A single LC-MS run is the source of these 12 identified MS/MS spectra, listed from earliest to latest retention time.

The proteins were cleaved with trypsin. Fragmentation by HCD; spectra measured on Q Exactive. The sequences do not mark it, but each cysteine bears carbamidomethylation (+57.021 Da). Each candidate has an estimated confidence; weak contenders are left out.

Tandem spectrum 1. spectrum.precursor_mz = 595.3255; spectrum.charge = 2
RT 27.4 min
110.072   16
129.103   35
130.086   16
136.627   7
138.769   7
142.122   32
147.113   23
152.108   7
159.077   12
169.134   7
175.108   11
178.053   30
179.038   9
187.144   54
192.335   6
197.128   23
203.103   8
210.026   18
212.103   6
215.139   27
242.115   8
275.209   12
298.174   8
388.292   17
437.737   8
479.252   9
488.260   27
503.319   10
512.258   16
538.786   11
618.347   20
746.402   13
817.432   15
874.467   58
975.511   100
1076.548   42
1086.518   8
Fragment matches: 147.113 (y1), 275.209 (y2), 388.292 (y3), 503.319 (y4), 618.347 (y5), 746.402 (y6), 817.432 (y7), 874.467 (y8), 437.737 (y8^2), 975.511 (y9), 488.260 (y9^2), 1076.548 (y10), 538.786 (y10^2), 215.139 (b2), 129.103 (y1-H2O), 130.086 (y1-NH3), 479.252 (y9-H2O^2), 197.128 (b2-H2O), 298.174 (b3-H2O), 187.144 (a2), 159.077 (internal TG), 175.108 (internal TT-CO), 203.103 (internal TT)
Proposed peptide: ITTGAQDDLKK (confident)

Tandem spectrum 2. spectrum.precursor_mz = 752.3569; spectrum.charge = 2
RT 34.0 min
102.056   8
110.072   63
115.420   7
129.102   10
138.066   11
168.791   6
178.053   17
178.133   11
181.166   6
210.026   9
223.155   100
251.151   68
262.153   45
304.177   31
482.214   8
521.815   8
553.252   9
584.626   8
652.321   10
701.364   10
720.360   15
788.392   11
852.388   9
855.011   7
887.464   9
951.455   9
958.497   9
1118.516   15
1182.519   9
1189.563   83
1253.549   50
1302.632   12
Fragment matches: 262.153 (y2), 852.388 (y8), 951.455 (y9), 1182.519 (y11), 1253.549 (y12), 251.151 (b2), 482.214 (b4), 553.252 (b5), 652.321 (b6), 788.392 (y8-CH4SO), 958.497 (y10-CH4SO), 1118.516 (y11-CH4SO), 1189.563 (y12-CH4SO), 304.177 (b3-H2O), 223.155 (a2), 110.072 (imm H)
Proposed peptide: HIACAVSGLM(ox)ADSR (probable)

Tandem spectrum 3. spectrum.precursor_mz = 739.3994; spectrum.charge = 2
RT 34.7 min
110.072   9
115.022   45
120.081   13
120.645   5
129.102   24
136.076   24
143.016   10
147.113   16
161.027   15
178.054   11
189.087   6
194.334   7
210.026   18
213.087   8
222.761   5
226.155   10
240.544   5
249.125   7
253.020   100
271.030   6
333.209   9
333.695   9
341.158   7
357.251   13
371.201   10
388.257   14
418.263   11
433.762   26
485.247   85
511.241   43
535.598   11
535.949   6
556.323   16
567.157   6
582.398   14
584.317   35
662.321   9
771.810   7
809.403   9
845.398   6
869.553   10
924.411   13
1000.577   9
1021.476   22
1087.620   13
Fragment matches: 147.113 (y1), 357.251 (y3), 582.398 (y5), 869.553 (y8), 1000.577 (y9), 1087.620 (y10), 189.087 (b2), 129.102 (y1-H2O)
Proposed peptide: TSTTSMTSVPKPLK (probable)

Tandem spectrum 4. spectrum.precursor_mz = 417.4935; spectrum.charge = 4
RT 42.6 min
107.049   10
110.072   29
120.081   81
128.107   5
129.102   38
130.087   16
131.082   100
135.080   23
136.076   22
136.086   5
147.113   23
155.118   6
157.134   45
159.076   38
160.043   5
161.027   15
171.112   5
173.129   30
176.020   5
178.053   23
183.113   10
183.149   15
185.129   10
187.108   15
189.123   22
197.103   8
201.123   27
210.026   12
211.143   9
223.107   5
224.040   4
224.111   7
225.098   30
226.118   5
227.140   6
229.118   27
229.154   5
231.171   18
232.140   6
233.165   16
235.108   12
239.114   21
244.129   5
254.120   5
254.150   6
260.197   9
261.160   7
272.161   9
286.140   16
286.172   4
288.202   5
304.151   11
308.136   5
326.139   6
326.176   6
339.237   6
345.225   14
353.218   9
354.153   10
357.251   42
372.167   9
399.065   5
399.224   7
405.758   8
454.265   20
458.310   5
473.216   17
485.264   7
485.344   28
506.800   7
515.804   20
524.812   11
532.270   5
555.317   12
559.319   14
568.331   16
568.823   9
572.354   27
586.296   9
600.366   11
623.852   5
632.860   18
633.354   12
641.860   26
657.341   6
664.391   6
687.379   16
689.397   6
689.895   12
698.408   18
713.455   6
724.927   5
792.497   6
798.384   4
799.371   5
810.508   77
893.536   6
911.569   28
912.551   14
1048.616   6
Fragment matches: 147.113 (y1), 260.197 (y2), 357.251 (y3), 485.344 (y4), 600.366 (y5), 713.455 (y6), 810.508 (y7), 405.758 (y7^2), 1048.616 (y9), 524.812 (y9^2), 568.331 (y10^2), 641.860 (y11^2), 698.408 (y12^2), 201.123 (b2), 272.161 (b3), 129.102 (y1-H2O), 130.087 (y1-NH3), 339.237 (y3-H2O), 792.497 (y7-H2O), 515.804 (y9-H2O^2), 559.319 (y10-H2O^2), 632.860 (y11-H2O^2), 633.354 (y11-NH3^2), 689.397 (y12-H2O^2), 689.895 (y12-NH3^2), 183.113 (b2-H2O), 254.150 (b3-H2O), 173.129 (a2), 131.082 (internal SA-CO), 157.134 (internal AL-CO), 159.076 (internal SA), 183.149 (internal PL-CO), 185.129 (internal AL), 197.103 (internal SH-CO), 211.143 (internal PL), 225.098 (internal SH), 229.118 (internal LD), 233.165 (internal LF-CO), 235.108 (internal FS), 239.114 (internal HT), 244.129 (internal DK), 261.160 (internal LF), 372.167 (internal FSH), 454.265 (internal PLDK), 473.216 (internal FSHT), 110.072 (imm H), 120.081 (imm F)
Proposed peptide: LSALFSHTPLDKPLK (confident)
Looks chimeric with: FDNILGR, charge 2, m/z 417.73; its peaks: 232.140 (y2), 345.225 (y3), 458.310 (y4), 572.354 (y5), 687.379 (y6)

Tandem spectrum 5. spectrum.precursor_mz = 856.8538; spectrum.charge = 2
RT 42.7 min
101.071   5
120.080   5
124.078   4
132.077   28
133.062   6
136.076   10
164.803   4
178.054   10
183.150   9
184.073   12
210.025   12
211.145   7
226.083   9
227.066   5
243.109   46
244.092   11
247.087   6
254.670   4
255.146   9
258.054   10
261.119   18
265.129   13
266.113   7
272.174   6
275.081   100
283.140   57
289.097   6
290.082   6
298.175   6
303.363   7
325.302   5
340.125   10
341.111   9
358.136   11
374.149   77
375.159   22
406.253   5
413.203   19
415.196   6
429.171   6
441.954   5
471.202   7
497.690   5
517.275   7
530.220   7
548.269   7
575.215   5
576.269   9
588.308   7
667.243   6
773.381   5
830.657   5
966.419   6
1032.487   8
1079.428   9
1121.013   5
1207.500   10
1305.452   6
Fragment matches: 133.062 (y1), 261.119 (y2), 375.159 (y3), 275.081 (b2), 374.149 (b3), 471.202 (b4), 243.109 (y2-H2O), 244.092 (y2-NH3), 358.136 (y3-NH3), 429.171 (y4-NH3), 530.220 (y5-NH3), 258.054 (b2-NH3), 247.087 (a2), 298.175 (internal PIS), 413.203 (internal PISD), 415.196 (internal TANQ), 576.269 (internal PISDY), 101.071 (imm Q), 136.076 (imm Y)
Proposed peptide: NCVPISDYGCTANQN (probable)

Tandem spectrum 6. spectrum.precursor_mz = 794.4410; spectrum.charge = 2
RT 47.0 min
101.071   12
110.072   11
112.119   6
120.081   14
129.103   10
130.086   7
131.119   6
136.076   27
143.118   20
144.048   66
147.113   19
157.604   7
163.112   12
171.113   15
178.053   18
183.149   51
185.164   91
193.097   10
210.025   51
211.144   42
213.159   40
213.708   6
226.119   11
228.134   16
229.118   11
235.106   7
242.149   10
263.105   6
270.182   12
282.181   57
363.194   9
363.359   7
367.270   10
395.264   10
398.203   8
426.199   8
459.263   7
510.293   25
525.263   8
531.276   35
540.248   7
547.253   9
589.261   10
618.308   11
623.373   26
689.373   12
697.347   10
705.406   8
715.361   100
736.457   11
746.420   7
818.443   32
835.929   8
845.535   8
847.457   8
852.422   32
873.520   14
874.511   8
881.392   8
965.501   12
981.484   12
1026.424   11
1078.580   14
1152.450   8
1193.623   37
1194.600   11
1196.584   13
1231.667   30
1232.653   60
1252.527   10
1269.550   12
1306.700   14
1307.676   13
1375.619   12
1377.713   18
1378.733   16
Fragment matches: 147.113 (y1), 531.276 (y5), 618.308 (y6), 715.361 (y7), 852.422 (y8), 965.501 (y9), 1078.580 (y10), 1193.623 (y11), 1306.700 (y12), 689.373 (y13^2), 211.144 (b2), 282.181 (b3), 395.264 (b4), 510.293 (b5), 623.373 (b6), 736.457 (b7), 873.520 (b8), 129.103 (y1-H2O), 130.086 (y1-NH3), 697.347 (y7-H2O), 183.149 (a2), 367.270 (a4), 229.118 (internal ID), 110.072 (imm H)
Proposed peptide: PLAIDLLHPSPASEK (confident)

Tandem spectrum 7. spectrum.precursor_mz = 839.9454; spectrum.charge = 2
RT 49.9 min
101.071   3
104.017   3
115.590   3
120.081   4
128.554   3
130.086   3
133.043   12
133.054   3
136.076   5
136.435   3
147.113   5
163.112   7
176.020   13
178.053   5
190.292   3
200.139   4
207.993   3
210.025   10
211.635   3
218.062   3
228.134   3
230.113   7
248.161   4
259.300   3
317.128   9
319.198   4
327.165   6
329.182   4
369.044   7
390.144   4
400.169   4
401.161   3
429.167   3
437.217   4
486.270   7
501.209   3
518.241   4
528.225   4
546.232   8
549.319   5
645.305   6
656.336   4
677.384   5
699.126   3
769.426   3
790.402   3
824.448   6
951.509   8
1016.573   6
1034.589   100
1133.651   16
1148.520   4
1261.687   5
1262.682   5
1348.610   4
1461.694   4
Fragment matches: 147.113 (y1), 248.161 (y2), 549.319 (y5), 677.384 (y6), 824.448 (y7), 1034.589 (y9), 1133.651 (y10), 790.402 (y14^2), 317.128 (b3), 546.232 (b5), 645.305 (b6), 130.086 (y1-NH3), 1016.573 (y9-H2O), 400.169 (b4-H2O), 528.225 (b5-H2O), 518.241 (a5), 200.139 (internal QV-CO), 218.062 (internal GC), 228.134 (internal QV), 230.113 (internal TQ), 329.182 (internal TQV), 390.144 (internal CTQ), 486.270 (internal PLFQ), 101.071 (imm Q), 120.081 (imm F), 133.043 (imm C(cam))
Proposed peptide: VGCTQVPLFQSTLTK (confident)

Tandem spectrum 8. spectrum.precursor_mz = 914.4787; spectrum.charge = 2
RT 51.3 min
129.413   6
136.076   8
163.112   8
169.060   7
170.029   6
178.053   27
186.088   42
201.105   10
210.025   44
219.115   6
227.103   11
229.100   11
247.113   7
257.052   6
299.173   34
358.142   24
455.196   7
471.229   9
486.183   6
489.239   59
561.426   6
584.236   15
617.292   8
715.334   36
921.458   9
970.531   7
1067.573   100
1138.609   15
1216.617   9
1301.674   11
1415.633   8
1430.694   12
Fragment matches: 970.531 (y8), 1067.573 (y9), 1138.609 (y10), 1301.674 (y11), 186.088 (b2), 299.173 (b3), 169.060 (b2-NH3), 227.103 (internal PE), 136.076 (imm Y)
Proposed peptide: GQLVEYAPPEQLLQDK (probable)

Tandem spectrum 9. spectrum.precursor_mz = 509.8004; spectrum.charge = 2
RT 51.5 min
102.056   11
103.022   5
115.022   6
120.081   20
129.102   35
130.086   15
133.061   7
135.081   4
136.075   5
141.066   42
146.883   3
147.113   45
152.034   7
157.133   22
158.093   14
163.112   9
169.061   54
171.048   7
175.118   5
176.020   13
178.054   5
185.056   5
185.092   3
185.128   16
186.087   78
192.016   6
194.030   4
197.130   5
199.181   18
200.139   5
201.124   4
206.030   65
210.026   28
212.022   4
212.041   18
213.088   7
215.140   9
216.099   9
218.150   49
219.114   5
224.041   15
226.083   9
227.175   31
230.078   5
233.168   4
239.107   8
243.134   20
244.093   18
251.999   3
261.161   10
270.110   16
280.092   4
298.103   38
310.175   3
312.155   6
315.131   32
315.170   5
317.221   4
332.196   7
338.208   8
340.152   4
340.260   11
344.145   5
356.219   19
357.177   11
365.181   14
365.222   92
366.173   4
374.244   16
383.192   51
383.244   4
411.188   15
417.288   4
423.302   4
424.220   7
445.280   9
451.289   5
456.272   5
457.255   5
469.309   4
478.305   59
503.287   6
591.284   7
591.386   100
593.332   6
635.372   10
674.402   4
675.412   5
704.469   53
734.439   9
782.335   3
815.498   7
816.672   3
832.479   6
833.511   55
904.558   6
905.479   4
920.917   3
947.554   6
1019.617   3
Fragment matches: 147.113 (y1), 218.150 (y2), 365.222 (y3), 478.305 (y4), 591.386 (y5), 704.469 (y6), 833.511 (y7), 947.554 (y8), 186.087 (b2), 315.131 (b3), 129.102 (y1-H2O), 130.086 (y1-NH3), 200.139 (y2-H2O), 201.124 (y2-NH3), 815.498 (y7-H2O), 169.061 (b2-NH3), 298.103 (b3-NH3), 411.188 (b4-NH3), 158.093 (a2), 199.181 (internal LL-CO), 215.140 (internal EL-CO), 216.099 (internal NE-CO), 219.114 (internal FA), 226.083 (internal NE-H2O), 227.175 (internal LL), 243.134 (internal EL), 244.093 (internal NE), 261.161 (internal IF), 332.196 (internal IFA), 338.208 (internal ELL-H2O), 340.260 (internal LLI), 356.219 (internal ELL), 357.177 (internal NEL), 374.244 (internal LIF), 445.280 (internal LIFA), 102.056 (imm E), 120.081 (imm F)
Proposed peptide: ANELLIFAK (confident)

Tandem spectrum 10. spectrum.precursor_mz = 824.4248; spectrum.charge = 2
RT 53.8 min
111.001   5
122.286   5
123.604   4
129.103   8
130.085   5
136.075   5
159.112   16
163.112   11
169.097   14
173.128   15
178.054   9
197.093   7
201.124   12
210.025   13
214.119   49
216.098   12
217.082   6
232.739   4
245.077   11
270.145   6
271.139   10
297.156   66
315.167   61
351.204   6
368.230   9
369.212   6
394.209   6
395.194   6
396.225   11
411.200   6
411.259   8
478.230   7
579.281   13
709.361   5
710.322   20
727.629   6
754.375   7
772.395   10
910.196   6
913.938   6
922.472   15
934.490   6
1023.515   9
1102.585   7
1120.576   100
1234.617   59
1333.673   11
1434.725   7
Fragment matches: 478.230 (y4), 579.281 (y5), 710.322 (y6), 922.472 (y8), 1023.515 (y9), 1120.576 (y10), 1234.617 (y11), 1333.673 (y12), 1434.725 (y13), 214.119 (b2), 315.167 (b3), 129.103 (y1-H2O), 130.085 (y1-NH3), 201.124 (y2-NH3), 197.093 (b2-NH3), 297.156 (b3-H2O), 396.225 (b4-H2O), 216.098 (internal NT), 411.259 (internal PTVI)
Proposed peptide: VNTVNPTVIMTEMAK (confident)

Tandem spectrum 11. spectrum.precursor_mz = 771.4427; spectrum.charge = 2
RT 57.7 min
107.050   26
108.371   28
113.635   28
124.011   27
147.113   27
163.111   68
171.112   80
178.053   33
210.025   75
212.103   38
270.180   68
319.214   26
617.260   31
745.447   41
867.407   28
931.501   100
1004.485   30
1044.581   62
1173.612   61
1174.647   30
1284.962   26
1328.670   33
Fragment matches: 147.113 (y1), 745.447 (y7), 931.501 (y9), 1044.581 (y10), 171.112 (b2), 270.180 (b3)
Proposed peptide: VAVVELGEGVSELIK (probable)

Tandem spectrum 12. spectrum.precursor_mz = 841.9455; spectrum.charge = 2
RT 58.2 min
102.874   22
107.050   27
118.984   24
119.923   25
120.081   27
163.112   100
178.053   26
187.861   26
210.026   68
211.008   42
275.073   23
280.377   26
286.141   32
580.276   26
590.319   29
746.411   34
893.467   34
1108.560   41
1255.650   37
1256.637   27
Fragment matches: 590.319 (y5), 746.411 (y7), 893.467 (y8), 1108.560 (y10), 1255.650 (y11), 120.081 (imm F)
Proposed peptide: LNSLFSQFGVITNSR (probable)